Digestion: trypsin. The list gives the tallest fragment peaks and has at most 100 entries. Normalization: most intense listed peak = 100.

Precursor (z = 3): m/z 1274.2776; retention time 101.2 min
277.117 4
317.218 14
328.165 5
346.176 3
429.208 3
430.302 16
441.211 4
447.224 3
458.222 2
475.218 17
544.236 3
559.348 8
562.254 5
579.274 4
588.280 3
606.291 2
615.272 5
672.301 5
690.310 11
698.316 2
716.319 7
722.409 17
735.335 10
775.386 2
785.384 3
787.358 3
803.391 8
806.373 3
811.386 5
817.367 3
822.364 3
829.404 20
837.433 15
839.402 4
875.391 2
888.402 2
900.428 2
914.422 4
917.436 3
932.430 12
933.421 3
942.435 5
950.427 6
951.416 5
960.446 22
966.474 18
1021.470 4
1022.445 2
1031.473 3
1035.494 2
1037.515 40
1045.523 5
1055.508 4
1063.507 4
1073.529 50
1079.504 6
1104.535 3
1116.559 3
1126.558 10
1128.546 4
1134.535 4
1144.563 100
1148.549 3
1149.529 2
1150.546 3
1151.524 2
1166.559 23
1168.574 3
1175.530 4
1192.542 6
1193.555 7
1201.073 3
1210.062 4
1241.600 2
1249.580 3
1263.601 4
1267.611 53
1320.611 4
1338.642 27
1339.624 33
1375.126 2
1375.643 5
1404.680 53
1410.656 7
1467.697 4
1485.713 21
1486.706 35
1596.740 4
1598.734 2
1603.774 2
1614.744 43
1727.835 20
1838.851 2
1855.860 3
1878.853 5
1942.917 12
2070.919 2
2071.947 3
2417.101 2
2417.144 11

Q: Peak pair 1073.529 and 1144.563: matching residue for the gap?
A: Measured gap 71.034 versus residue mass 71.037: a match to alanine (A).

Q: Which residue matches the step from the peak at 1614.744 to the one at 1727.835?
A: That is a gap of 113.091, so it matches leucine or isoleucine (L/I) (residue mass 113.084).

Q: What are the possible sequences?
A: KQGDGETIMLAPYPTFESQLEFATEAEDYELGLK, 99%

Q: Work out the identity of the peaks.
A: 1144.563 b11, 1404.680 b13, 1267.611 y11, 1073.529 b10, 1614.744 y14, 1037.515 y9, 1486.706 y13 iso1, 1338.642 y12, 1166.559 y10, 960.446 b9, 1485.713 y13, 1727.835 y15, 829.404 b8, 966.474 y8, 722.409 y6, 475.218 internal ETIM, 430.302 y4, 837.433 y7, 317.218 y3, 1942.917 y17, 2417.144 y21, 690.310 internal PTFESQ, 735.335 internal PYPTFE, 1126.558 b11-18, 559.348 y5, 716.319 b7, 615.272 b6, 942.435 b9-18, 811.386 b8-18, 562.254 internal PTFES, 1467.697 y13-18, 1596.740 y14-18, 277.117 internal FE, 1055.508 b10-18, 429.208 b4, 1148.549 y10-18, 346.176 internal TIM, 1249.580 y11-18, 2071.947 y18, 606.291 internal PYPTF, 1603.774 y28^2+, 1838.851 y16-17, 1149.529 y10-17, 698.316 b7-18, 458.222 internal ESQL